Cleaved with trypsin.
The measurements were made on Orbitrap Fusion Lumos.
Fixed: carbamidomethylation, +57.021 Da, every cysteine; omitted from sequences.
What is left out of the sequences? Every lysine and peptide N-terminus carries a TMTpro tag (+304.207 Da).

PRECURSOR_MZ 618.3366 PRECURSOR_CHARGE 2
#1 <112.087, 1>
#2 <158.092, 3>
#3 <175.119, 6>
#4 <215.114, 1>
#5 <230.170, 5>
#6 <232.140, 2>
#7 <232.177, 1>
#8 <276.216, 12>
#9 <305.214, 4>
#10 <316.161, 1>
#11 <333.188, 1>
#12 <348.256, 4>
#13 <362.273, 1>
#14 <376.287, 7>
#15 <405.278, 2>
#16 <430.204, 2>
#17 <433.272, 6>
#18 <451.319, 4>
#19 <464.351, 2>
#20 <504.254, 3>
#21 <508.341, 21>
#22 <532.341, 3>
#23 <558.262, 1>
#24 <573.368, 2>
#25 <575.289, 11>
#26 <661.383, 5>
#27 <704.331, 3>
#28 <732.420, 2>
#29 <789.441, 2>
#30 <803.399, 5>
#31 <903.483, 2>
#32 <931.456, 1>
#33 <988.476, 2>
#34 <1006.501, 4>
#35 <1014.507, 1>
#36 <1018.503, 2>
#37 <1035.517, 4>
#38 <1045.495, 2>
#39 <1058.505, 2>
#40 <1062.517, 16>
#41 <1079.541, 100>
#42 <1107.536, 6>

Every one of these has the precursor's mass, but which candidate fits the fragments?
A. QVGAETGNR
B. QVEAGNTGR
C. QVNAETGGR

B fits best. Matches among the b and y ions: 6 for A, 13 for B and 6 for C.

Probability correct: 99%
Assignments: 175.12: y1+, 232.14: y2+, 333.19: y3+, 504.25: y5+, 575.29: y6+, 704.33: y7+, 803.40: y8+, 433.27: b1+, 532.34: b2+, 661.38: b3+, 732.42: b4+, 789.44: b5+, 903.48: b6+, 158.09: y1-NH3+, 215.11: y2-NH3+, 316.16: y3-NH3+, 430.20: y4-NH3+, 558.26: y6-NH3+, 405.28: a1+, 112.09: imm. R-NH3, 305.21: whole tag